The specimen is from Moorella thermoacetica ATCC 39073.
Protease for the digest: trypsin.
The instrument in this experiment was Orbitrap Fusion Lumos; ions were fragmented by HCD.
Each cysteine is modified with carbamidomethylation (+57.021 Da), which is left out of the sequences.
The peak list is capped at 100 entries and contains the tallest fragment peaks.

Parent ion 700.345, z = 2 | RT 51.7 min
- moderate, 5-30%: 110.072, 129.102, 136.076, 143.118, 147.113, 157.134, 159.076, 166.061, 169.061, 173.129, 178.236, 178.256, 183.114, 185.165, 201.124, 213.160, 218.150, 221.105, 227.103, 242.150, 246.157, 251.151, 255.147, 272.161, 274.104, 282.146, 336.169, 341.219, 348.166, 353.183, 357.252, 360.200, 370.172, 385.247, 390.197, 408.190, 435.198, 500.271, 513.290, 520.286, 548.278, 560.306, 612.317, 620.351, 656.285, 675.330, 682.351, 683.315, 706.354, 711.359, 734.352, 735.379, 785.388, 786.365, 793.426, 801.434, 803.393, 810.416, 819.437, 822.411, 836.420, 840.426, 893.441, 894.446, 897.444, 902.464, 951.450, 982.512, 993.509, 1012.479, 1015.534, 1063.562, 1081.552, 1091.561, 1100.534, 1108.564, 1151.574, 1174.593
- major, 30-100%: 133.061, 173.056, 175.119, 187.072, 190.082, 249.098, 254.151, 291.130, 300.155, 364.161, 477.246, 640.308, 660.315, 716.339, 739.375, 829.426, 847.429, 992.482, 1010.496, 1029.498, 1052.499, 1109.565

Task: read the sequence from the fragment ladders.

Precursor m/z 700.345 at 2+ works out to 1398.675 Da neutral mass.

y series read C-terminus first; origin at water plus a proton (19.018):
y1 133.061: +114.043 = N
y2 190.082: +57.021 = G
y3 291.130: +101.048 = T
y4 390.197: +99.067 = V
y(n) 803.393: +413.196 = a gap (residues unknown)
y(n) 1029.498: +226.105 = a gap that may be E + P (this step gives no order)
y(n) 1100.534: +71.036 = A
From the last y ion up to MH+: 299.15 = a gap that may be L/I + W (this step gives no order)

Stepping through the b ions from the N-terminus, beginning from a proton (1.007):
b(n) 187.072: +186.065 = a gap that may be W, or A + D, or E + G (this step gives no order)
b(n) 300.155: +113.083 = L/I
b(n) 734.352: +434.197 = a gap (residues unknown)
b(n) 847.429: +113.077 = L/I
b(n) 1010.496: +163.067 = Y
b(n) 1109.565: +99.069 = V
Step from the last b ion to MH+ less water: 272.11 = a gap (residues unknown)

b 734.352 plus y 803.393 differs from the neutral mass plus two protons by 137.05 = H

These singly charged ions give only part of the sequence: [186.065]LA[226.105]HLYVTGN. Mass does not tell L from I, so L stands for either.

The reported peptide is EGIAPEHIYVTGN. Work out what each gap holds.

186.065 = EG (calculated 186.064)
226.105 = PE (calculated 226.095)
The peptide's calculated mass is 1398.678 Da.

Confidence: confident, 99%
Peak annotations: 133.061 [y1], 190.082 [y2], 291.130 [y3], 390.197 [y4], 803.393 [y7], 1029.498 [y9], 1100.534 [y10], 187.072 [b2], 300.155 [b3], 734.352 [b7], 847.429 [b8], 1010.496 [b9], 1109.565 [b10], 173.056 [y2-NH3], 274.104 [y3-NH3], 785.388 [y7-H2O], 1012.479 [y9-NH3], 169.061 [b2-H2O], 282.146 [b3-H2O], 353.183 [b4-H2O], 716.339 [b7-H2O], 829.426 [b8-H2O], 992.482 [b9-H2O], 1091.561 [b10-H2O], 159.076 [a2], 272.161 [a3], 706.354 [a7], 819.437 [a8], 173.129 [int VT-CO], 183.114 [int VT-H2O], 201.124 [int VT], 227.103 [int PE], 242.150 [int GIA], 251.151 [int HI], 364.161 [int PEH], 435.198 [int APEH], 477.246 [int PEHI], 640.308 [int PEHIY], 739.375 [int PEHIYV], 110.072 [H immonium], 136.076 [Y immonium]